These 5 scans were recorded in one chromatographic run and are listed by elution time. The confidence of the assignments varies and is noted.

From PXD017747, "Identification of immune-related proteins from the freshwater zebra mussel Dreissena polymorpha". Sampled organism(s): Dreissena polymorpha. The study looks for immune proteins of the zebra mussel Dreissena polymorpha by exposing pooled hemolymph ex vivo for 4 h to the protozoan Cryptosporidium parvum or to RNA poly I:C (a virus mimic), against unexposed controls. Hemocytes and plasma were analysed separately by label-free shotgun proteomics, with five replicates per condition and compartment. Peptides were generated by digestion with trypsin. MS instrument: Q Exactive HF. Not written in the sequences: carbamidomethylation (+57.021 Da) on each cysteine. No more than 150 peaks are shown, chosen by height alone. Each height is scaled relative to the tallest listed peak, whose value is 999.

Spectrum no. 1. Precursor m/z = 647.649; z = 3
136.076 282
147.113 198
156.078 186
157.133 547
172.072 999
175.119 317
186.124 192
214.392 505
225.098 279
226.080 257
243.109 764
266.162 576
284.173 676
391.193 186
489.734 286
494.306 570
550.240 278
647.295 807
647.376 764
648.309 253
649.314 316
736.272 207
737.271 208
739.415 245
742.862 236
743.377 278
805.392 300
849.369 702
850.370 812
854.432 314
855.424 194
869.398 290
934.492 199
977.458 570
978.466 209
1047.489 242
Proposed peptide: NGANVNCLDKDGSTPLHK via the M+1 peak
Conf.: 0.90
Annotated peaks: y1+ at 147.113; b2+ at 172.072; b3-H2O+ at 225.098; b3-NH3+ at 226.080; b3+ at 243.109; y2-H2O+ at 266.162; y2+ at 284.173; y4+ at 494.306; y7+ at 739.415; y13++ at 742.862; y8+ at 854.432

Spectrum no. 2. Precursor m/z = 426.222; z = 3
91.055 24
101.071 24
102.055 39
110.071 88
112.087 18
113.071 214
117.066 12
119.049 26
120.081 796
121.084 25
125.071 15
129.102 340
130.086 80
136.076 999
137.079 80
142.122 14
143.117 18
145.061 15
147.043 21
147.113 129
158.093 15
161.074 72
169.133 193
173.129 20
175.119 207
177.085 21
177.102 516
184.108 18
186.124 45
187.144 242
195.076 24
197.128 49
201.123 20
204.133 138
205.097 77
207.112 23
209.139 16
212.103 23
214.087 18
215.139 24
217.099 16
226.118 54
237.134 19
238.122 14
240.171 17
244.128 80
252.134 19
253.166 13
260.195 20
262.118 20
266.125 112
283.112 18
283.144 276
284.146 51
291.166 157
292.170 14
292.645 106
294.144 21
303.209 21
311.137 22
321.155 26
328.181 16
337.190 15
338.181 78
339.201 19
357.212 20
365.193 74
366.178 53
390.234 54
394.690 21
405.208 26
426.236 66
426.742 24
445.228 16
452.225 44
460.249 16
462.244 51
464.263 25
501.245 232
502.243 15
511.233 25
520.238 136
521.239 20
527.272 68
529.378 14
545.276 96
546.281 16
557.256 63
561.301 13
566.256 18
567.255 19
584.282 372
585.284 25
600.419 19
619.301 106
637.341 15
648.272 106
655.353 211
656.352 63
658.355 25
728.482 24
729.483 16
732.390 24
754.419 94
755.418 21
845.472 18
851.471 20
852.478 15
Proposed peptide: YFNPVGAHVSGK via the M+1 peak
Conf.: 0.98
Annotated peaks: Imm-H at 110.071; Imm-F at 120.081; Imm-F iso1 at 121.084; y1-H2O+ at 129.102; y1-NH3+ at 130.086; Imm-Y at 136.076; Imm-Y iso1 at 137.079; y1+ at 147.113; y2-H2O+ at 186.124; y2+ at 204.133; int. VSG-H2O at 226.118; int. VSG at 244.128; int. GAH at 266.125; a2+ at 283.144; a2+ iso1 at 284.146; y3+ at 291.166; y3+ iso1 at 292.170; b2+ at 311.137; y7++ at 328.181; int. VGAH at 365.193; y4+ at 390.234; int. PVGAH at 462.244; y7-H2O+ at 637.341; y7+ at 655.353; y7+ iso1 at 656.352; y8+ at 754.419; y8+ iso1 at 755.418; y9+ at 851.471; y9+ iso1 at 852.478

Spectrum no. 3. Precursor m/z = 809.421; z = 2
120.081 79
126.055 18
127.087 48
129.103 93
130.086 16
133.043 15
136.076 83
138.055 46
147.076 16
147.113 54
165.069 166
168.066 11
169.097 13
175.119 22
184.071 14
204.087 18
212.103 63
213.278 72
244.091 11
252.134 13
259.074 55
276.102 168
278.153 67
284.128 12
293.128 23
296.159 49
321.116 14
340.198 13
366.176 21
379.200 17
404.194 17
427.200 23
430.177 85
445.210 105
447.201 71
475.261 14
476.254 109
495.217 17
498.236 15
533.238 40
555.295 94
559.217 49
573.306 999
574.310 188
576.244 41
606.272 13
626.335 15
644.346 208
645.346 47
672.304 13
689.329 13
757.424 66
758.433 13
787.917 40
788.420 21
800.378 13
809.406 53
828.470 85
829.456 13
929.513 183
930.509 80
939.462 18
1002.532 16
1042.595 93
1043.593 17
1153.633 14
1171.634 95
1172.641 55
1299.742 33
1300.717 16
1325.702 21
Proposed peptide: M(+15.99)QK(+43.01)EITALAPPTMK
Conf.: 0.90
Annotated peaks: y1-H2O+ at 129.103; y1-NH3+ at 130.086; y1+ at 147.113; int. AP at 169.097; b2-CH4SO+ at 212.103; b2-NH3+ at 259.074; b2+ at 276.102; y2+ at 278.153; int. PPT at 296.159; y3+ at 379.200; int. PPTM at 427.200; b3-NH3+ at 430.177; b3+ at 447.201; y4+ at 476.254; y5-H2O+ at 555.295; b4-NH3+ at 559.217; y5+ at 573.306; y5+ iso1 at 574.310; b4+ at 576.244; y6-H2O+ at 626.335; y6+ at 644.346; y6+ iso1 at 645.346; b5-NH3+ at 672.304; b5+ at 689.329; y7+ at 757.424; y7+ iso1 at 758.433; y8+ at 828.470; y9+ at 929.513; y9+ iso1 at 930.509; y10+ at 1042.595; y10+ iso1 at 1043.593; y11-H2O+ at 1153.633; y11+ at 1171.634; y11+ iso1 at 1172.641; y12-NH3+ at 1325.702

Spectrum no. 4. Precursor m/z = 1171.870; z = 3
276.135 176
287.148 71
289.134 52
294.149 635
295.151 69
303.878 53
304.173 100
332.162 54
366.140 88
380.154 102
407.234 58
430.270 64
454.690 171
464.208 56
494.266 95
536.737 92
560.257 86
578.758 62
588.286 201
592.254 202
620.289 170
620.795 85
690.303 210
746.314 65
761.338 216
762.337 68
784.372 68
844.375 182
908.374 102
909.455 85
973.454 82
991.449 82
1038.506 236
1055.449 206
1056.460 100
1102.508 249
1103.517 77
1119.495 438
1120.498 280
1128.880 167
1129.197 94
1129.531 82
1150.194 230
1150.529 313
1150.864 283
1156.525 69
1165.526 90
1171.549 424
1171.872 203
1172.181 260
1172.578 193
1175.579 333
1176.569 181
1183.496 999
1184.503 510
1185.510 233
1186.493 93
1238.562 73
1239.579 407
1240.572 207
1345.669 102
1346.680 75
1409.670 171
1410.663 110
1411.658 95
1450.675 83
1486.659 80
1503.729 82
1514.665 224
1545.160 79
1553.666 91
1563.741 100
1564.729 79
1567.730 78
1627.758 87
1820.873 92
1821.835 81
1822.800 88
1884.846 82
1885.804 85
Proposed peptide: FRCPESMFQPSFLGMESAGIHETTYNSIM(+15.99)K via the M+2 peak
Conf.: 0.99
Annotated peaks: int. FQ at 276.135; b2-NH3+ at 287.148; y2+ at 294.149; y2+ iso1 at 295.151; b2+ at 304.173; int. PSF at 332.162; y3+ at 407.234; b7++ at 454.690; b3+ at 464.208; y4+ at 494.266; y10-CH4SO++ at 588.286; b9++ at 592.254; y10++ at 620.289; y10++ iso1 at 620.795; b5+ at 690.303; y14++ at 784.372; b7+ at 908.374; y8+ at 973.454; y9-CH4SO+ at 1038.506; b8+ at 1055.449; b8+ iso1 at 1056.460; y9+ at 1102.508; y9+ iso1 at 1103.517; y21-NH3++ at 1156.525; p-NH3+++ at 1165.526; b9+ at 1183.496; b9+ iso1 at 1184.503; b9+ iso2 at 1185.510; y10+ at 1239.579; y10+ iso1 at 1240.572; y12-CH4SO+ at 1345.669; y12-CH4SO+ iso1 at 1346.680; y12+ at 1409.670; y12+ iso1 at 1410.663; y12+ iso2 at 1411.658; a12+ at 1486.659; b12+ at 1514.665; y14+ at 1567.730; b13+ at 1627.758; y17+ at 1884.846

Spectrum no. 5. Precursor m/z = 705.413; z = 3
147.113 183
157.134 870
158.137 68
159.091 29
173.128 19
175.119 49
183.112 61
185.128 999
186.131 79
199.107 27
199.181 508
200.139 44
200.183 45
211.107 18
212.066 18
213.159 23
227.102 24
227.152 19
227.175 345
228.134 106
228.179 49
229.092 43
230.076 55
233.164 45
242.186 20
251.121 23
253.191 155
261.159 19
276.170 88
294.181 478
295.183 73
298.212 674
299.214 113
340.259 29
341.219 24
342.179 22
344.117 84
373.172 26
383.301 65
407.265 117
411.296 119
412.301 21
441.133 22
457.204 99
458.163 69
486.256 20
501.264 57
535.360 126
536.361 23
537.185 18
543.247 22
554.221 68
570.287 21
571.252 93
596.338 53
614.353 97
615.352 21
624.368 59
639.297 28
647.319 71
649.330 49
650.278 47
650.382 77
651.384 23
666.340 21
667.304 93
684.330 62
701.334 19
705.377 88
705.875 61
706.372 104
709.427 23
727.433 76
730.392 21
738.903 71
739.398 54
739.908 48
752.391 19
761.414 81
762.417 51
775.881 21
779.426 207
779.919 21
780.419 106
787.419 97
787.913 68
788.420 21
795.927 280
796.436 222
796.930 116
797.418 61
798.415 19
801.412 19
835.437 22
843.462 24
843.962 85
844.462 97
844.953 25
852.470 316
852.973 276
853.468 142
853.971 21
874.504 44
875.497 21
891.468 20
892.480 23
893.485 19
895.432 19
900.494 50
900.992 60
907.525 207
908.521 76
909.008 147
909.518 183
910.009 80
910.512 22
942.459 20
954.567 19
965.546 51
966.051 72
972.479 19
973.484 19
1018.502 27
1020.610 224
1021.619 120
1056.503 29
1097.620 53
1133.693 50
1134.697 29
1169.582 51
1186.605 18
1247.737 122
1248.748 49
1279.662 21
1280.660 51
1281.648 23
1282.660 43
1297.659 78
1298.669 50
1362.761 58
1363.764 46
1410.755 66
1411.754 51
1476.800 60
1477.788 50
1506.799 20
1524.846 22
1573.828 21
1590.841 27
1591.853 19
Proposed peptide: ALLLLNNDNILKEDKIFK
Conf.: 0.75
Annotated peaks: y1+ at 147.113; a2+ at 157.134; a2+ iso1 at 158.137; b2+ at 185.128; b2+ iso1 at 186.131; int. LL-CO at 199.181; int. LN-CO at 200.139; int. LL-CO iso1 at 200.183; int. LL at 227.175; int. LN at 228.134; int. LL iso1 at 228.179; int. NN at 229.092; int. ND at 230.076; int. IF-CO at 233.164; int. LK at 242.186; int. IF at 261.159; y2-H2O+ at 276.170; y2+ at 294.181; y2+ iso1 at 295.183; b3+ at 298.212; b3+ iso1 at 299.214; int. LLL at 340.259; int. LLN at 341.219; int. LNN at 342.179; int. NND at 344.117; int. KED at 373.172; a4+ at 383.301; y3+ at 407.265; b4+ at 411.296; b4+ iso1 at 412.301; int. LNND at 457.204; int. NNDN at 458.163; int. LKED at 486.256; int. KEDK at 501.264; y4+ at 535.360; y4+ iso1 at 536.361; y10++ at 624.368; y5+ at 650.382; y5+ iso1 at 651.384; y12-NH3++ at 730.392; y12++ at 738.903; y6-H2O+ at 761.414; y6-H2O+ iso1 at 762.417; y6+ at 779.426; y13-NH3++ at 787.419; y13++ at 795.927; y14-H2O++ at 843.462; y14-NH3++ at 843.962; y14-NH3++ iso1 at 844.462; y14++ at 852.470; y14++ iso1 at 852.973; y14++ iso2 at 853.468; y14++ iso3 at 853.971; y15-NH3++ at 900.494; y15-NH3++ iso1 at 900.992; y7+ at 907.525; y7+ iso1 at 908.521; y15++ at 909.008; y15++ iso1 at 909.518; y16++ at 965.546; y16++ iso1 at 966.051; y8+ at 1020.610; y8+ iso1 at 1021.619; y9+ at 1133.693; y9+ iso1 at 1134.697; y10+ at 1247.737; y10+ iso1 at 1248.748; y11+ at 1362.761; y11+ iso1 at 1363.764; y12+ at 1476.800; y13-NH3+ at 1573.828; y13+ at 1590.841; y13+ iso1 at 1591.853